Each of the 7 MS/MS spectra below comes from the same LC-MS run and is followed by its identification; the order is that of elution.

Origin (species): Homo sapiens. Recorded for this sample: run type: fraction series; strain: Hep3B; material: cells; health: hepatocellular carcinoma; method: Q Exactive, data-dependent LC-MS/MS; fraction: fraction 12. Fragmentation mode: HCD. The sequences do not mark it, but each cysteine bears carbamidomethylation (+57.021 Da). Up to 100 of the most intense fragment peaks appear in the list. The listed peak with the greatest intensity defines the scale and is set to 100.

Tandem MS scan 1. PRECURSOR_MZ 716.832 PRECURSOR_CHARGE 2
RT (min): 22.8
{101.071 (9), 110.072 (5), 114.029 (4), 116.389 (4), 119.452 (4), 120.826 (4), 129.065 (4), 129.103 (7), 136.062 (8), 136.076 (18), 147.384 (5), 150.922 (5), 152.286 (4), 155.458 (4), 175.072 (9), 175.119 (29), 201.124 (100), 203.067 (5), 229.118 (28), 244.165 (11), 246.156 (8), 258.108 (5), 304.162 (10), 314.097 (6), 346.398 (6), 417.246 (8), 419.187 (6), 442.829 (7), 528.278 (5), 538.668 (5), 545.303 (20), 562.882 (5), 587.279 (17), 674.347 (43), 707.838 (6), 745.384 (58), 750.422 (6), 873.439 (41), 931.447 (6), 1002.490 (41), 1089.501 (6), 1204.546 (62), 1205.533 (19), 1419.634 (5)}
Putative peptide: DLN[Deamidated]SEQAEQLER
P(correct): 99%
PTMs: deamidation on N3
Peak assignments: 175.119 is y1+, 304.162 is y2+, 417.246 is y3+, 545.303 is y4+, 674.347 is y5+, 745.384 is y6+, 873.439 is y7+, 1002.490 is y8+, 1204.546 is y10+, 229.118 is b2+, 528.278 is y4-NH3+, 201.124 is a2+, 175.072 is internal N[Deamidated]S-CO, 203.067 is internal N[Deamidated]S, 258.108 is internal EQ, 101.071 is immonium Q

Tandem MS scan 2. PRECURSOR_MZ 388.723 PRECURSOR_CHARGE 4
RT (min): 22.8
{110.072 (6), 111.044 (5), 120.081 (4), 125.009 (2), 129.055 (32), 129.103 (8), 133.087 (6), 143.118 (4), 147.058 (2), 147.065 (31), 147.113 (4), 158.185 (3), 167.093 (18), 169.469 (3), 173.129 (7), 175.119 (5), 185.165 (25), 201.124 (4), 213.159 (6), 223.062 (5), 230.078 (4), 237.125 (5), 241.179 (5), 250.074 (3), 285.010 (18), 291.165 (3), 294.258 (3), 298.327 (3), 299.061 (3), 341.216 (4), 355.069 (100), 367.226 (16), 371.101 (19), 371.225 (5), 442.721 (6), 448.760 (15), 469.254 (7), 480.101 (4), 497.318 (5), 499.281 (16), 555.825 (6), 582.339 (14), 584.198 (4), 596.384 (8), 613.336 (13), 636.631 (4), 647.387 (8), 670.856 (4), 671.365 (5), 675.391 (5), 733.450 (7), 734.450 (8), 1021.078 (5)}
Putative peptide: VINDLTYHVRPPK
P(correct): 99%
PTMs: none
Peak assignments: 147.113 is y1+, 341.216 is y3+, 497.318 is y4+, 596.384 is y5+, 733.450 is y6+, 367.226 is y6++, 448.760 is y7++, 499.281 is y8++, 555.825 is y9++, 613.336 is y10++, 213.159 is b2+, 469.254 is b12+++, 129.103 is y1-H2O+, 185.165 is a2+, 110.072 is immonium H

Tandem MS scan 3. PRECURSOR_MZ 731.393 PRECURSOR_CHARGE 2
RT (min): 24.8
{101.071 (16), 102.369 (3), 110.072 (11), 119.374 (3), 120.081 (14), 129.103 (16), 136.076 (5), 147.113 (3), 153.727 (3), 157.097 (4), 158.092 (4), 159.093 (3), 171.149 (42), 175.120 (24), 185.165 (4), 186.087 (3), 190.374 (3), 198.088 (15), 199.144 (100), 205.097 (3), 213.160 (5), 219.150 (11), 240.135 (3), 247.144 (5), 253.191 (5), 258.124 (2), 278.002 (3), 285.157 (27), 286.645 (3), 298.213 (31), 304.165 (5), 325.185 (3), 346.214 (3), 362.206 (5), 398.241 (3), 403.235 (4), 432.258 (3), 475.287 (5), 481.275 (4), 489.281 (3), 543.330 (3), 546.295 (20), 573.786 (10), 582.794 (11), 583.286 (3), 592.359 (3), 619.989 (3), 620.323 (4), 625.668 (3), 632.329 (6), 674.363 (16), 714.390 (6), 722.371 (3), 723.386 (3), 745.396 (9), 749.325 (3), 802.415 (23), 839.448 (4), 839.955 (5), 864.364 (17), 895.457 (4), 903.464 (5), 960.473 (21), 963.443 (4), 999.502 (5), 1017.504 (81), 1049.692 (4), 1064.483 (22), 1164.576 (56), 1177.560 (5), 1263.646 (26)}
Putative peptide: VVVFGGTGAQGGSVAR
P(correct): 99%
PTMs: none
Peak assignments: 175.120 is y1+, 432.258 is y4+, 489.281 is y5+, 546.295 is y6+, 674.363 is y7+, 745.396 is y8+, 802.415 is y9+, 903.464 is y10+, 960.473 is y11+, 1017.504 is y12+, 1164.576 is y13+, 582.794 is y13++, 1263.646 is y14+, 632.329 is y14++, 199.144 is b2+, 298.213 is b3+, 158.092 is y1-NH3+, 999.502 is y12-H2O+, 573.786 is y13-H2O++, 171.149 is a2+, 186.087 is internal QG, 205.097 is internal FG, 219.150 is internal VF-CO, 247.144 is internal VF, 304.165 is internal VFG, 346.214 is internal VVF, 403.235 is internal VVFG, 101.071 is immonium Q, 120.081 is immonium F

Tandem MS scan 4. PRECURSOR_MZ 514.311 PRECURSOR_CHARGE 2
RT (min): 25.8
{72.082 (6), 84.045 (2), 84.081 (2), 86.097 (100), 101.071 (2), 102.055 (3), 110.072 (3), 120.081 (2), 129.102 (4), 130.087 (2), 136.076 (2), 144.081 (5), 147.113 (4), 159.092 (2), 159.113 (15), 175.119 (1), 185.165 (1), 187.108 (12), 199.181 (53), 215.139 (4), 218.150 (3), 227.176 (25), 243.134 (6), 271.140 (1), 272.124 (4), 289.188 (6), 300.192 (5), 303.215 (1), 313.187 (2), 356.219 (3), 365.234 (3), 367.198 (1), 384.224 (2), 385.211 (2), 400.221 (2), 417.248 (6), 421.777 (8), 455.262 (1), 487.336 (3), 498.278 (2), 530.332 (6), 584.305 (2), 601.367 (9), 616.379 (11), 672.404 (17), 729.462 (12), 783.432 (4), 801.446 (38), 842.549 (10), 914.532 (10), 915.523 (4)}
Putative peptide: ILEAALQAAK
P(correct): 99%
PTMs: none
Peak assignments: 147.113 is y1+, 218.150 is y2+, 289.188 is y3+, 417.248 is y4+, 530.332 is y5+, 601.367 is y6+, 672.404 is y7+, 801.446 is y8+, 914.532 is y9+, 227.176 is b2+, 356.219 is b3+, 129.102 is y1-H2O+, 130.087 is y1-NH3+, 400.221 is y4-NH3+, 783.432 is y8-H2O+, 199.181 is a2+, 215.139 is internal LE-CO, 243.134 is internal LE, 271.140 is internal QAA, 272.124 is internal EAA, 313.187 is internal ALQ, 384.224 is internal AALQ, 385.211 is internal LEAA, 84.045 is immonium E-H2O, 84.081 is immonium K-NH3, 86.097 is immonium L/I, 101.071 is immonium Q, 102.055 is immonium E

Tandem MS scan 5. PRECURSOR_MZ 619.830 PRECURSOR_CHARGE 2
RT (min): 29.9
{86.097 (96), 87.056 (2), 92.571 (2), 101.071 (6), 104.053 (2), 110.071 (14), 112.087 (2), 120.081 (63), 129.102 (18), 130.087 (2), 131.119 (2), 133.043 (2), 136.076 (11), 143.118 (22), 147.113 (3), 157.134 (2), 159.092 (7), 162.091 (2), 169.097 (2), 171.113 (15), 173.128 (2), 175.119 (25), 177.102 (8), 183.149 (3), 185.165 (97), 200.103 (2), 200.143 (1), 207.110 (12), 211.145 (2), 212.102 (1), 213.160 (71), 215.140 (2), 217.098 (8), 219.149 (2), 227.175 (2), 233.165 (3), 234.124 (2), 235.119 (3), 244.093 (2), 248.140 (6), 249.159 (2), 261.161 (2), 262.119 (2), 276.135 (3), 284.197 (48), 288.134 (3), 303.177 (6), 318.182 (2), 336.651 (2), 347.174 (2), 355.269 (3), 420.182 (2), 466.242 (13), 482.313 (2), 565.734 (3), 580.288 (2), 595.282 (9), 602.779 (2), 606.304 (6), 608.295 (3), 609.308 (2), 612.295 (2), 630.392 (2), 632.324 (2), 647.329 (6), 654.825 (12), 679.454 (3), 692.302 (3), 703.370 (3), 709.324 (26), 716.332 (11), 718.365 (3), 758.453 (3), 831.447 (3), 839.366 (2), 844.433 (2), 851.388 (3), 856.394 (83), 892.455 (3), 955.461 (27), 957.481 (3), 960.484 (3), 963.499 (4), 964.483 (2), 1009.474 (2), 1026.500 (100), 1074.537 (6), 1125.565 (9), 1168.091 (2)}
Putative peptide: LVAVFNEYQR
P(correct): 99%
PTMs: none
Peak assignments: 175.119 is y1+, 303.177 is y2+, 466.242 is y3+, 595.282 is y4+, 709.324 is y5+, 856.394 is y6+, 955.461 is y7+, 1026.500 is y8+, 1125.565 is y9+, 213.160 is b2+, 284.197 is b3+, 692.302 is y5-NH3+, 839.366 is y6-NH3+, 1009.474 is y8-NH3+, 185.165 is a2+, 143.118 is internal VA-CO, 171.113 is internal VA, 234.124 is internal FN-CO, 244.093 is internal NE, 262.119 is internal FN, 318.182 is internal AVF, 86.097 is immonium L/I, 87.056 is immonium N, 101.071 is immonium Q, 112.087 is immonium R-NH3, 120.081 is immonium F, 136.076 is immonium Y

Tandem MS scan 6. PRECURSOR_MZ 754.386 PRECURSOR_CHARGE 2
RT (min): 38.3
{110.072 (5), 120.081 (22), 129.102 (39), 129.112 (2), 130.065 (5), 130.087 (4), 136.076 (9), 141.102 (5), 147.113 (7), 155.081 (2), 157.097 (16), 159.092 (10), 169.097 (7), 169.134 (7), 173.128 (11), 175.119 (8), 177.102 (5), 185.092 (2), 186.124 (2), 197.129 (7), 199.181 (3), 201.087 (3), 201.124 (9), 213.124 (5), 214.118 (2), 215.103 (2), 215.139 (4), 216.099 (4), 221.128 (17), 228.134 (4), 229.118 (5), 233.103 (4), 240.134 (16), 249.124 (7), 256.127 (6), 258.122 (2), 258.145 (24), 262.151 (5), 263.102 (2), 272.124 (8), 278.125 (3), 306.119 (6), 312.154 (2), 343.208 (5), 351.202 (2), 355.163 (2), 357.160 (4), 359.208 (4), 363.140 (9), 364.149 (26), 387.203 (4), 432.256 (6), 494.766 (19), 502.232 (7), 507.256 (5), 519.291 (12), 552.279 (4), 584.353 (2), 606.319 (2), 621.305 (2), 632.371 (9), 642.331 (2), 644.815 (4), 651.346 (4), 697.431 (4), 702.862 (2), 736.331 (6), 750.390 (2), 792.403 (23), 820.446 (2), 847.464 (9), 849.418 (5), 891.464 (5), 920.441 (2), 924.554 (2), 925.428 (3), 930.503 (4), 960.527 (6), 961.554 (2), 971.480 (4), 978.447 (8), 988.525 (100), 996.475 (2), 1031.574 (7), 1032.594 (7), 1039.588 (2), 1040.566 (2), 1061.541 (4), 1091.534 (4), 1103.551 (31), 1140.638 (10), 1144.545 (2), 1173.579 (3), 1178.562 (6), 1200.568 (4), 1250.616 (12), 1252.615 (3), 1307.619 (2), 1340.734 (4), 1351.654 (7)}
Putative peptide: GVTFDPVCLSGISR
P(correct): 99%
PTMs: only the fixed ones
Peak assignments: 175.119 is y1+, 262.151 is y2+, 432.256 is y4+, 519.291 is y5+, 632.371 is y6+, 792.403 is y7+, 891.464 is y8+, 988.525 is y9+, 494.766 is y9++, 1103.551 is y10+, 552.279 is y10++, 1250.616 is y11+, 157.097 is b2+, 258.145 is b3+, 240.134 is b3-H2O+, 387.203 is b4-H2O+, 502.232 is b5-H2O+, 129.102 is a2+, 169.134 is internal PV-CO, 173.128 is internal VT-CO, 197.129 is internal PV, 201.124 is internal VT, 221.128 is internal TF-CO, 249.124 is internal TF, 263.102 is internal FD, 312.154 is internal DPV, 357.160 is internal PVC, 364.149 is internal TFD, 120.081 is immonium F, 129.112 is immonium R

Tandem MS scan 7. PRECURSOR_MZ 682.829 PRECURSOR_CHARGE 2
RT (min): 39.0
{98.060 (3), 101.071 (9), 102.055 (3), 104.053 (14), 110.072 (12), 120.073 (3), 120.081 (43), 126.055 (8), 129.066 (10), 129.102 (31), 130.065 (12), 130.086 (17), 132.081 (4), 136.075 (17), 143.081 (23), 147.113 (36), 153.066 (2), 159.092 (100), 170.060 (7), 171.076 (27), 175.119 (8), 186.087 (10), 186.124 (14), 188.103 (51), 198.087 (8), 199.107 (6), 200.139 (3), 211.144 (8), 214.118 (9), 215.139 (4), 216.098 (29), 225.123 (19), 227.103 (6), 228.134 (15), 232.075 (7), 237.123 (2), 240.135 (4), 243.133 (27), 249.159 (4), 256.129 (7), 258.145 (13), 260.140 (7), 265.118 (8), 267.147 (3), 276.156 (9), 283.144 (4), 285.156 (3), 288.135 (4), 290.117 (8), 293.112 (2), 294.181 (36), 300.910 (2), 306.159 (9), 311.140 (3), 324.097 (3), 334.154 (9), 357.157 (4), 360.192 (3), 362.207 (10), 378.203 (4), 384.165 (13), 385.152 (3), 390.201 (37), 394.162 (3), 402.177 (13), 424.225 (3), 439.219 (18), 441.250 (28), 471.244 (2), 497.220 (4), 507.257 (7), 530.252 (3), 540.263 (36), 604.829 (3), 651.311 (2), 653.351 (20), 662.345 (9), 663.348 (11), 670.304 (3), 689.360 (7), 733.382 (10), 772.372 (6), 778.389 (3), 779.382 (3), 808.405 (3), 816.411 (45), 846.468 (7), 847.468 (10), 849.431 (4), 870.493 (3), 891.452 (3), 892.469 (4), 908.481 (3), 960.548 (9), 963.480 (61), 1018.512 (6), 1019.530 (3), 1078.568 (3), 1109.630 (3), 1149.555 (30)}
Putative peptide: NTWFYITYEK
P(correct): 99%
PTMs: none
Peak assignments: 147.113 is y1+, 276.156 is y2+, 439.219 is y3+, 540.263 is y4+, 653.351 is y5+, 816.411 is y6+, 963.480 is y7+, 1149.555 is y8+, 216.098 is b2+, 402.177 is b3+, 129.102 is y1-H2O+, 130.086 is y1-NH3+, 258.145 is y2-H2O+, 198.087 is b2-H2O+, 384.165 is b3-H2O+, 385.152 is b3-NH3+, 188.103 is a2+, 215.139 is internal IT, 237.123 is internal TY-CO, 260.140 is internal TW-CO, 265.118 is internal TY, 283.144 is internal FY-CO, 288.135 is internal TW, 293.112 is internal YE, 306.159 is internal WF-CO, 311.140 is internal FY, 334.154 is internal WF, 360.192 is internal YIT-H2O, 378.203 is internal YIT, 394.162 is internal TYE, 424.225 is internal FYI, 497.220 is internal WFY, 102.055 is immonium E, 120.081 is immonium F, 136.075 is immonium Y, 159.092 is immonium W